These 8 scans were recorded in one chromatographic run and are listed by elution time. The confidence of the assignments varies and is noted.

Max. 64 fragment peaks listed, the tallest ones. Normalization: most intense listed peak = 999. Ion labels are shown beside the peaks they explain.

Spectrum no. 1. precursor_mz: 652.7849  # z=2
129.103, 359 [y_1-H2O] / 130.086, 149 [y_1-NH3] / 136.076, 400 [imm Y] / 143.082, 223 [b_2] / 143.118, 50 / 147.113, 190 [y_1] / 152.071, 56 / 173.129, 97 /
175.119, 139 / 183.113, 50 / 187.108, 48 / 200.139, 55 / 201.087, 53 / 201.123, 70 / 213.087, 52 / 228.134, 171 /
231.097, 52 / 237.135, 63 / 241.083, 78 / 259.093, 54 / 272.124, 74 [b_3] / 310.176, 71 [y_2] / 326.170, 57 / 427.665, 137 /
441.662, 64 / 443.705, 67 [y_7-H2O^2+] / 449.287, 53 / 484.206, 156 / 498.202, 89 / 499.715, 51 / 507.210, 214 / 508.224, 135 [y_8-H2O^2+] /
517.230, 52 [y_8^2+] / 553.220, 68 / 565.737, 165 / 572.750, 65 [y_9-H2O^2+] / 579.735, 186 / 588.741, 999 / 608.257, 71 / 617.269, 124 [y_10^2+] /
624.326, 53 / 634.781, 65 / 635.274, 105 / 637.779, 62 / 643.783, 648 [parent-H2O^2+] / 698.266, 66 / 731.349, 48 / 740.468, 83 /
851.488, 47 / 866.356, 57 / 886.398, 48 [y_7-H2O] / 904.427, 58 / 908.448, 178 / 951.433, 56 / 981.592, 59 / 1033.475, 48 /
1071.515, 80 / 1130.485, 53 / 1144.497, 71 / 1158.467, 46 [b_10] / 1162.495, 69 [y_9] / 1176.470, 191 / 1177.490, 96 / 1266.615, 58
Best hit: AAEEEINSLYK with a calcium ion in place of two protons (+37.947 Da); the site is not settled, 0.90

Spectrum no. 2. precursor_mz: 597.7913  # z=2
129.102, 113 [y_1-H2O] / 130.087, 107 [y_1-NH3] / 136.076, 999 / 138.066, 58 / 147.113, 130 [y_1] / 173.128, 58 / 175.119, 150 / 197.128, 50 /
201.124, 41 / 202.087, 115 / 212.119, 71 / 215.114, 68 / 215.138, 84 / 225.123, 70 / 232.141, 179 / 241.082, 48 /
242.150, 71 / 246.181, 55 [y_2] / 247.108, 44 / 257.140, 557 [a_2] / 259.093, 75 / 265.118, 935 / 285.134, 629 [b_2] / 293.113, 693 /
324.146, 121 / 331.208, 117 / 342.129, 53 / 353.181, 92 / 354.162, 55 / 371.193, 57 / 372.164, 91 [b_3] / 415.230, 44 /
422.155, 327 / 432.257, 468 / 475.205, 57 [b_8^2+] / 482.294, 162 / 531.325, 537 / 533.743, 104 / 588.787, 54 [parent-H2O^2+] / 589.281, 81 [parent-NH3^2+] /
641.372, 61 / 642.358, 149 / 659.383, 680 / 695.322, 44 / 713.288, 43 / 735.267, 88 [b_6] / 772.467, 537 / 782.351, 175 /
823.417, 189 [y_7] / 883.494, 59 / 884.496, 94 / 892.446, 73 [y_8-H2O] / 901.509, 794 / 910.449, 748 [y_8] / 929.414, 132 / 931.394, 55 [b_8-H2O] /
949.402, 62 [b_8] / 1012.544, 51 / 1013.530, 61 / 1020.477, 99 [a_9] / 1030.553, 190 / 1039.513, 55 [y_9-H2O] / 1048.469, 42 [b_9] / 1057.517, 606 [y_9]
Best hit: HFSPEDLTVK + a sodium ion in place of a proton (+21.982 Da) (site open), 0.90

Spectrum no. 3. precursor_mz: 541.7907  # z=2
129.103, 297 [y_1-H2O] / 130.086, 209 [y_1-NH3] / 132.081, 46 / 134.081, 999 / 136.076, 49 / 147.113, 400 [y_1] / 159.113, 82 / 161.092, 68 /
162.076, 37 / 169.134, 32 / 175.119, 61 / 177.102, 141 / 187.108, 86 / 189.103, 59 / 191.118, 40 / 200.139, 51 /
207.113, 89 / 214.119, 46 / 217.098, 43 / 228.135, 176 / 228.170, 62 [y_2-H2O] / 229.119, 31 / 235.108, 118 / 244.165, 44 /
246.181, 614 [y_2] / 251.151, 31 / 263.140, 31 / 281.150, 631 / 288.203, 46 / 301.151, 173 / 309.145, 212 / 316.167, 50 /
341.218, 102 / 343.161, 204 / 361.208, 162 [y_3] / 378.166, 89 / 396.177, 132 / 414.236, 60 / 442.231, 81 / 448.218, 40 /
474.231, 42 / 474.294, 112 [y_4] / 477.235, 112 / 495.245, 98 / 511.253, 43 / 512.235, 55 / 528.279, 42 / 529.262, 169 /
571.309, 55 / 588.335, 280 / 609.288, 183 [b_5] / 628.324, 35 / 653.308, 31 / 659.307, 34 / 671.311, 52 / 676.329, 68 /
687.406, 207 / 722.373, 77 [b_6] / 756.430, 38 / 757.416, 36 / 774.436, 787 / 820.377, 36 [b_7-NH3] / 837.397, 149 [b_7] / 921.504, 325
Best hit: LTLDKLDVK plus a calcium ion in place of two protons (+37.947 Da), site not determined, 0.90

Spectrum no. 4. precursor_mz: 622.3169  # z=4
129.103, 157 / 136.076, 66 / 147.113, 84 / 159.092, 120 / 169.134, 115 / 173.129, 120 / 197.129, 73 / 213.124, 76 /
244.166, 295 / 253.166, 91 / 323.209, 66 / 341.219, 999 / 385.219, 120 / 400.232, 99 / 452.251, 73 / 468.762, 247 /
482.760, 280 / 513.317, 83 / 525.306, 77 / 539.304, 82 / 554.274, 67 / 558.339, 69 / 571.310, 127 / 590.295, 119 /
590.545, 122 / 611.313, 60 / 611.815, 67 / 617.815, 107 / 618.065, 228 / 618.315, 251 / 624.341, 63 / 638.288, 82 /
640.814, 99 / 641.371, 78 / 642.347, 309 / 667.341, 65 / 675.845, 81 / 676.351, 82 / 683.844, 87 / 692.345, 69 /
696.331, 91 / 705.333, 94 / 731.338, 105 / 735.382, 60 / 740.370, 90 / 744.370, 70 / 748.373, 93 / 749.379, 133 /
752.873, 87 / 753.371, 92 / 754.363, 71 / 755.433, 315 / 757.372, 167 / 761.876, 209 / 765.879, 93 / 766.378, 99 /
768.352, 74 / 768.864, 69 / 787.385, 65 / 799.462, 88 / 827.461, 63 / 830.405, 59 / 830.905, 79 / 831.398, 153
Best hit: unknown

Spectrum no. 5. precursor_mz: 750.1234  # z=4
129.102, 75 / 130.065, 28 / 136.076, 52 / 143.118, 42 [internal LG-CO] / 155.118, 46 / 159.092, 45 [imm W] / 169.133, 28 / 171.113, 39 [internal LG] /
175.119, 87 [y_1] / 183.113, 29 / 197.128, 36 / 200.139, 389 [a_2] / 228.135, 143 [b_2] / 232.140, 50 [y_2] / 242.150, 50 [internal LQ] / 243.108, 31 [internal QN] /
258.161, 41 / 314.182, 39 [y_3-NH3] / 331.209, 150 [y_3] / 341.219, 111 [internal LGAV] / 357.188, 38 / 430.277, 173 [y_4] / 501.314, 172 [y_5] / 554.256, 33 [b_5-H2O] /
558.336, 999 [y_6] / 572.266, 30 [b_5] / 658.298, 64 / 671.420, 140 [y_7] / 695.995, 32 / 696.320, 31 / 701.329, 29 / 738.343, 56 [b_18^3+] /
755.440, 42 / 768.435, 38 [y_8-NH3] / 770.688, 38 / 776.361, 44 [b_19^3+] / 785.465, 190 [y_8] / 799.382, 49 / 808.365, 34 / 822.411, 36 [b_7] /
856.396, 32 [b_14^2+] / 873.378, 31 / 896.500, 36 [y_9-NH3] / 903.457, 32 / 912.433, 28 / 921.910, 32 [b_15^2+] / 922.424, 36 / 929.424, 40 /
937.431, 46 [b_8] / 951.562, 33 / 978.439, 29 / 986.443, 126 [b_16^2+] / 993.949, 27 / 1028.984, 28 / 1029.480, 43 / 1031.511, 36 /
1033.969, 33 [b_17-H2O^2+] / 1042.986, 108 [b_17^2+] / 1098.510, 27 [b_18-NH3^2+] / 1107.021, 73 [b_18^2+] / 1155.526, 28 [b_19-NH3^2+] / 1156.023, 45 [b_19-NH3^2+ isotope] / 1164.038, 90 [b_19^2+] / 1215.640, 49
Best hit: [Carbamidomethyl]-GLENTLHDAKHWHDMELQNLGAVVGR, 0.65; other, 0.35

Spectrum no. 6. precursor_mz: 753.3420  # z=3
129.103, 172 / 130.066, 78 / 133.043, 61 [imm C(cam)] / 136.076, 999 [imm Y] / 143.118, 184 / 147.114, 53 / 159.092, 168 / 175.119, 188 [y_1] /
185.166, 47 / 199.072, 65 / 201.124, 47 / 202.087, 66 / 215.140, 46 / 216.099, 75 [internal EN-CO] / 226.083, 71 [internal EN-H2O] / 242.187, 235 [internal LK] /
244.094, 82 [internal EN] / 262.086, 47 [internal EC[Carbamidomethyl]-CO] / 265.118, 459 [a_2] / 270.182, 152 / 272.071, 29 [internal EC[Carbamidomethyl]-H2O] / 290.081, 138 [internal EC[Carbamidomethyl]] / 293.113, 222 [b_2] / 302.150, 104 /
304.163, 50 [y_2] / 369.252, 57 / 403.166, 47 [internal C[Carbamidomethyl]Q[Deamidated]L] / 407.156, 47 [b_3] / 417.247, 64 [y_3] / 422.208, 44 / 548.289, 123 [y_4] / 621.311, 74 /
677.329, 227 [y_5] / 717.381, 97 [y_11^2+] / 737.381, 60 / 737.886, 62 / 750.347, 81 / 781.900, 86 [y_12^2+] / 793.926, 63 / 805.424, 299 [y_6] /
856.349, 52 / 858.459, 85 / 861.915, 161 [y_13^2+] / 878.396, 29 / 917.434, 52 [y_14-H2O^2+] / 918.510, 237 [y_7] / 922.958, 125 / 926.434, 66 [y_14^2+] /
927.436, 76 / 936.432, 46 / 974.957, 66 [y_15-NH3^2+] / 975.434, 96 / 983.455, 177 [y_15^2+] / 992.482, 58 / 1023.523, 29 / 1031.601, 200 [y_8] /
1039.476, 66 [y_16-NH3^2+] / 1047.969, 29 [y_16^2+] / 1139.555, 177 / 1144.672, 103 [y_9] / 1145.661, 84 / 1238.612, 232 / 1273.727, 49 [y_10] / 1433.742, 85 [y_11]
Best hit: YENEC[Carbamidomethyl]EC[Carbamidomethyl]Q[Deamidated]LLLKEMLER, 0.95
Calculated monoisotopic mass: 2257.0065 Da
Mass error: -1.0 ppm
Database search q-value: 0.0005
Residues the ladder does not order: none

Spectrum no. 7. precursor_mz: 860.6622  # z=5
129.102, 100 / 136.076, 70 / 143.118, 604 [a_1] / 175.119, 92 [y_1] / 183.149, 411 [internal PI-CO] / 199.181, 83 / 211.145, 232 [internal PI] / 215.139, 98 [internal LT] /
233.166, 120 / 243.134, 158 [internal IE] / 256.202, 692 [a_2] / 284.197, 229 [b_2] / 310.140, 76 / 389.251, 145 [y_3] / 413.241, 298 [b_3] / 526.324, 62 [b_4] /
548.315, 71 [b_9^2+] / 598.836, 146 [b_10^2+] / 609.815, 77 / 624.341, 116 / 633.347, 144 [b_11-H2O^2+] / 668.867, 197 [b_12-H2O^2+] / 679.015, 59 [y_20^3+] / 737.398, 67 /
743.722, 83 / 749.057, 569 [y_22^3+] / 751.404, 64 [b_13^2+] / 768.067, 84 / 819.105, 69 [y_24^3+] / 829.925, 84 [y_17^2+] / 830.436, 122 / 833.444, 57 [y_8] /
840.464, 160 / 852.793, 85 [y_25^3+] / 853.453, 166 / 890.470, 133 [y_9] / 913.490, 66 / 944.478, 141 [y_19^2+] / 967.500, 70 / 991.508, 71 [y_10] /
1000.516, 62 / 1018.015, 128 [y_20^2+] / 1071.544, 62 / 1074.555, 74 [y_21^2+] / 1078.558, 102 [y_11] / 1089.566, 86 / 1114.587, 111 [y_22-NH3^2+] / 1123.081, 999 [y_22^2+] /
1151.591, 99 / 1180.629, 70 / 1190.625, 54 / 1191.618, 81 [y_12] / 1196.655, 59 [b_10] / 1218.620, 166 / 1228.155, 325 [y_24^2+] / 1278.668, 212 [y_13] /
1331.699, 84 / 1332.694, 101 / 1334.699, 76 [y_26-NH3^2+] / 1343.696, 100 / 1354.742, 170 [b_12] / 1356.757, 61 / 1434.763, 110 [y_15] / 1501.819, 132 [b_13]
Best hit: [Carbamidomethyl]-IIEIEGNRLTSAFIETPIPLFTQSHGVSLSTGSGGKDLTR, 0.70; other, 0.30

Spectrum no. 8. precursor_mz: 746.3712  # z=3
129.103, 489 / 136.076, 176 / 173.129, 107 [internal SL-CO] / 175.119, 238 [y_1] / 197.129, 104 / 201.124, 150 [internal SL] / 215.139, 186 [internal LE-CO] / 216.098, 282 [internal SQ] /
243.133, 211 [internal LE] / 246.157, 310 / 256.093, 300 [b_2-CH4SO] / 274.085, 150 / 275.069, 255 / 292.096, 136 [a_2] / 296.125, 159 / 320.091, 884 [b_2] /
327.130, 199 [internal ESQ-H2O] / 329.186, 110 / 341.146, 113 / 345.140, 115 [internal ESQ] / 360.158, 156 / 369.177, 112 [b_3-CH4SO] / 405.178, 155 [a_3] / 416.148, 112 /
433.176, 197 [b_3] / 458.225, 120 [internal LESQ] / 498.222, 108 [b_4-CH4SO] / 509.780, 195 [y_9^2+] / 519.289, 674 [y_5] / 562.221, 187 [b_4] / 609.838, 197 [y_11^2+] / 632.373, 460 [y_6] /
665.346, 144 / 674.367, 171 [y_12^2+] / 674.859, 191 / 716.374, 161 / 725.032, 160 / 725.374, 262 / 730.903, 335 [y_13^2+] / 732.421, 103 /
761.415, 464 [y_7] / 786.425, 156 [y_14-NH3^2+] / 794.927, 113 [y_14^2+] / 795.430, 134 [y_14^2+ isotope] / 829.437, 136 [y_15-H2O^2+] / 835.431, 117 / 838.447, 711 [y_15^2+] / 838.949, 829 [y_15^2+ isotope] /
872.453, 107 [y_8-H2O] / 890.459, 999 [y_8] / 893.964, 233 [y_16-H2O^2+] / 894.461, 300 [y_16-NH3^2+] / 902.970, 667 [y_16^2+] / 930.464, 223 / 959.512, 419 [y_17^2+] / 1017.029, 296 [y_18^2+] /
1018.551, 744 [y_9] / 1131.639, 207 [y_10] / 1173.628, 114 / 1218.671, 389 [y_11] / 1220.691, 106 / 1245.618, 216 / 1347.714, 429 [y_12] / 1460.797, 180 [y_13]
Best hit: [Carbamidomethyl]-M[Oxidation]DLESQIESLKEELGSLSR, 0.85; other, 0.15
Calculated monoisotopic mass: 2236.0893 Da
Mass error: +1.1 ppm
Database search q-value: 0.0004
Residues the ladder does not order: G15-S18

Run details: Source organism: Homo sapiens. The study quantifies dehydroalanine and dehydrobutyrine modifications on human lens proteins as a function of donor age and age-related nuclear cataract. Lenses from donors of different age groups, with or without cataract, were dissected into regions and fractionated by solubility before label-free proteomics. The sample: material: lens fiber cells; extract: urea-insoluble fraction. enzyme=trypsin. How were the spectra acquired? On Q Exactive, using HCD.